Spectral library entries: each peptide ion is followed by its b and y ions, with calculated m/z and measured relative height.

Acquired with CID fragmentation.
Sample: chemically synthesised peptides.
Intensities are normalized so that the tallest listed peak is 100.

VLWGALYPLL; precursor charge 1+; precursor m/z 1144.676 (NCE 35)
342.239   1.2 = y3
399.239   0.4 = b3
456.261   1.2 = b4
505.302   7.4 = y4
527.298   3.1 = b5
618.386   3.0 = y5
640.382   12.4 = b6
689.423   1.4 = y6
746.445   1.6 = y7
803.445   100.0 = b7
900.498   10.1 = b8
932.524   3.6 = y8
1013.582   31.5 = b9
1045.608   0.3 = y9

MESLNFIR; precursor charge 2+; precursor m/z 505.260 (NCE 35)
175.119   4.6 = y1
261.090   35.7 = b2
275.161   0.1 = y4^2+
288.203   8.0 = y2
348.122   5.8 = b3
375.219   1.0 = y6^2+
435.271   8.3 = y3
439.740   1.9 = y7^2+
461.206   3.4 = b4
549.314   20.0 = y4
575.249   2.5 = b5
662.398   9.9 = y5
722.318   1.8 = b6
749.430   100.0 = y6
835.402   2.5 = b7
878.473   14.1 = y7

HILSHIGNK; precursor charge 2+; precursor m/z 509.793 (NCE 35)
147.113   0.9 = y1
216.134   1.4 = y4^2+
226.137   15.5 = b4^2+
251.150   35.8 = b2
261.156   4.3 = y2
318.177   7.3 = y3
328.180   1.9 = y6^2+
351.208   4.0 = b6^2+
364.234   5.8 = b3
384.722   2.0 = y7^2+
431.261   16.2 = y4
436.741   14.5 = b8^2+
441.264   10.3 = y8^2+
451.266   11.1 = b4
568.320   7.5 = y5
588.325   8.8 = b5
655.352   18.0 = y6
701.409   9.0 = b6
758.431   7.1 = b7
768.436   100.0 = y7
872.474   13.1 = b8
881.520   16.4 = y8

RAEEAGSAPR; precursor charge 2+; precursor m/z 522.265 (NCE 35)
175.119   12.0 = y1
228.146   8.9 = b2
244.135   5.0 = y5^2+
272.172   10.7 = y2
279.138   3.5 = b5^2+
343.209   4.0 = y3
357.188   17.1 = b3
386.683   1.2 = b8^2+
430.241   12.0 = y4
444.215   100.0 = y9^2+
486.231   63.8 = b4
557.268   8.3 = b5
558.299   30.8 = y6
614.289   4.6 = b6
687.342   26.9 = y7
701.321   13.8 = b7
772.358   58.4 = b8
816.385   13.6 = y8
869.411   12.5 = b9
887.422   27.5 = y9

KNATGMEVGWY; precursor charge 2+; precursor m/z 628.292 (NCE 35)
182.081   4.5 = y1
236.629   0.3 = b5^2+
243.145   0.8 = b2
302.150   0.5 = b6^2+
314.182   1.8 = b3
368.160   6.0 = y2
415.230   3.9 = b4
416.205   1.0 = b8^2+
425.182   6.9 = y3
472.251   7.5 = b5
537.755   100.0 = b10^2+
603.292   14.7 = b6
653.293   5.5 = y5
732.334   13.8 = b7
784.333   1.5 = y6
831.403   31.2 = b8
841.355   3.5 = y7
888.424   15.2 = b9
942.403   4.8 = y8
1013.440   1.1 = y9
1074.504   31.5 = b10
1127.483   0.4 = y10

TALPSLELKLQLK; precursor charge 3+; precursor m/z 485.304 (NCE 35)
147.113   0.7 = y1
173.092   99.0 = b2
194.631   0.1 = y3^2+
251.173   0.6 = y4^2+
260.197   1.4 = y2
286.176   100.0 = b3
315.221   0.3 = y5^2+
371.763   33.1 = y6^2+
383.229   1.7 = b4
388.255   1.7 = y3
436.284   2.2 = y7^2+
470.261   1.4 = b5
477.287   0.3 = b9^2+
492.826   2.5 = y8^2+
501.340   7.8 = y4
533.829   0.6 = b10^2+
536.342   17.0 = y9^2+
583.345   0.8 = b6
584.869   14.4 = y10^2+
629.434   3.1 = y5
641.411   18.6 = y11^2+
654.400   2.0 = b12^2+
676.929   96.2 = y12^2+
712.388   4.5 = b7
742.519   3.1 = y6
825.472   0.5 = b8
871.561   1.1 = y7
953.567   0.1 = b9
984.645   0.5 = y8
1066.651   0.1 = b10
1071.677   0.6 = y9
1168.730   0.1 = y10
1194.709   0.1 = b11